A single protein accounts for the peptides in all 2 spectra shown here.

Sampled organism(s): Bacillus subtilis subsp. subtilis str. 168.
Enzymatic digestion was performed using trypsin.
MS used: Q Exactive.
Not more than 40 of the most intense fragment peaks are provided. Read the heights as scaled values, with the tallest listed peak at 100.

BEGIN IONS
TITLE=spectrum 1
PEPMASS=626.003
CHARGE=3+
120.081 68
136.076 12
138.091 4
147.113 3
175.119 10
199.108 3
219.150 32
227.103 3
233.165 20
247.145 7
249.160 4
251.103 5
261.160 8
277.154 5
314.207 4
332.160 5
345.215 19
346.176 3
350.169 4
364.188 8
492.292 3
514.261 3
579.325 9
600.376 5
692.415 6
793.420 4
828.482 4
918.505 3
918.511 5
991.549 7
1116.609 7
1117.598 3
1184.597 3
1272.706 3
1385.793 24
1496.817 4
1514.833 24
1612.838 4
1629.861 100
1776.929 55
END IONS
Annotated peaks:
- y1 +R, 175.119
- y4 +FAV, 492.292
- y5 +S, 579.325
- y6 +L, 692.415
- y8 +PE, 918.505
- y10 +PT, 1116.609
- y11 +R, 1272.706
- y12 +L, 1385.793
- y13 +E, 1514.833
- y14 +D, 1629.861
- y15 +F, 1776.929
- b2 +VF, 247.145
- b10, 1184.597
- y13-H2O, 1496.817
- y14-NH3, 1612.838
- a2, 219.150
- int PT, 199.108
- int PE, 227.103
- int DELR, 514.261
- immonium F, 120.081
Suggested sequence: VFDELRPTPELSFAVR
Reliability: confident
Not ruled out: -

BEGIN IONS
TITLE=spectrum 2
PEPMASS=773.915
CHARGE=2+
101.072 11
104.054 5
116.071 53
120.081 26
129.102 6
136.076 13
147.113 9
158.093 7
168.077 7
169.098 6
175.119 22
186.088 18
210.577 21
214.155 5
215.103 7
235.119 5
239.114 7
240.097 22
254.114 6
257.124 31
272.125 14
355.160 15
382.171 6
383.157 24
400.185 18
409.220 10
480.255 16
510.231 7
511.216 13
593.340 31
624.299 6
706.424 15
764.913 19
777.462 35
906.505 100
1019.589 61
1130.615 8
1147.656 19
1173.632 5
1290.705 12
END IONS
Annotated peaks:
- y1 +R, 175.119
- y3 +SF, 409.220
- y4 +A, 480.255
- y5 +L, 593.340
- y6 +I, 706.424
- y7 +A, 777.462
- y8 +E, 906.505
- y9 +I, 1019.589
- y10 +Q, 1147.656
- y11 +E[+14.0157], 1290.705
- b2 +QG, 186.088
- b3 +A, 257.124
- b4 +E[+14.0157], 400.185
- y10-NH3, 1130.615
- b2-H2O, 168.077
- b3-H2O, 239.114
- b3-NH3, 240.097
- b4-H2O, 382.171
- b4-NH3, 383.157
- b5-H2O, 510.231
- b5-NH3, 511.216
- b6-NH3, 624.299
- a1, 101.072
- a2, 158.093
- prec-H2O²⁺, 764.913
- int AE[+14.0157], 215.103
- int E[+14.0157]Q-H2O, 254.114
- int E[+14.0157]Q, 272.125
- immonium F, 120.081
Suggested sequence: QGAE[+14.0157]QIEAILASFR
Reliability: fairly confident
Not ruled out: -

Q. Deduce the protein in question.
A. Phosphoglucomutase (pgcA, P18159).

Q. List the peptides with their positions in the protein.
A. VFDELRPTPELSFAVR (118-133), QGAEQIEAILASFR (467-480).

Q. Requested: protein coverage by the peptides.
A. 30/581 residues (5%).